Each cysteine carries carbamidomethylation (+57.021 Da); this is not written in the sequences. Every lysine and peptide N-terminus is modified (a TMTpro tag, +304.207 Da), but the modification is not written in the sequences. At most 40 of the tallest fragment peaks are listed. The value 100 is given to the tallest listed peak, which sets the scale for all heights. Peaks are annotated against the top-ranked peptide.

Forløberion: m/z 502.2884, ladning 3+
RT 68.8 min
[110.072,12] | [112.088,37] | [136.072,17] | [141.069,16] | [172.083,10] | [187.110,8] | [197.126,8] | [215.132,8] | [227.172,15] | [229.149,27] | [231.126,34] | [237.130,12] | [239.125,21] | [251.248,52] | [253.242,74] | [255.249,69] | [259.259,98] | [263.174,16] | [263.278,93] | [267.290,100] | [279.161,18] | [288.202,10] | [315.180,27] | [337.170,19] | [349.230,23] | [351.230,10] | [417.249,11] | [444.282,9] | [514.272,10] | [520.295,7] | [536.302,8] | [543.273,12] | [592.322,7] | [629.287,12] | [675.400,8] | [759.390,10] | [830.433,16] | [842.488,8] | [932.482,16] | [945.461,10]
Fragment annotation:
- imm. R-NH3, 112.088
- y7, 830.433
- y5-NH3, 629.287
- y3, 417.249
- y6, 759.390
- y2, 288.202
- y8, 945.461
- y4-H2O, 514.272
- b7-NH3^2, 536.302
- b3, 675.400
Top candidate: RVDALNDEIR
Reliability: probable
PTMs: only the fixed ones; Formula: C57[13C]7H110N18[15N]2O21; Calculated mass: 1503.8330 Da; Precursor error: +6.9 ppm; Explained intensity: 13%; Cleavages seen: 5 of 9; Observed mass: 1503.843 Da

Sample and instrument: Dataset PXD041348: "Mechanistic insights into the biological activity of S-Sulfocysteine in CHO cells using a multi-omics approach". Taxon: Cricetulus griseus. Sample details: run type: fraction series; strain: CHO-K1 GS; material: cells; extract: tryptic peptides, high pH reversed-phase fraction; fraction: fraction 2. The peptides come from proteins digested with trypsin. Which instrument? timsTOF Pro.